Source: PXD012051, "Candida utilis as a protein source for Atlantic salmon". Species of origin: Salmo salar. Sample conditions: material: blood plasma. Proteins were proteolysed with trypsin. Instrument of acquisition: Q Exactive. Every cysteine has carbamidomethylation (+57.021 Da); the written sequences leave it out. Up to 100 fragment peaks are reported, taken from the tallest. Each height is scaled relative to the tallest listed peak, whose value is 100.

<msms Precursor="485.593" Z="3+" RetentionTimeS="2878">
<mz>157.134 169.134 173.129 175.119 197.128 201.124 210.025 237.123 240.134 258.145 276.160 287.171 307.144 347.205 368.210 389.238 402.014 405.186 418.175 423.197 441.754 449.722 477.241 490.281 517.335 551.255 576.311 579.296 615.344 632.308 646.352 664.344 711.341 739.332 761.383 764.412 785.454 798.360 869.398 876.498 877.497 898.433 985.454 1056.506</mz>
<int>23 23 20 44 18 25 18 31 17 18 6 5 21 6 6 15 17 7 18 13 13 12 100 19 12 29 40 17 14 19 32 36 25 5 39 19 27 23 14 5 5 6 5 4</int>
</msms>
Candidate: IALTASHN(deam)AELTGR
Confidence: 80%
Alternative assignments: none
Peak annotations: y1 175.12, y6 646.35, y7 761.38, y8 898.43, y8^2 449.72, y10 1056.51, a2 157.13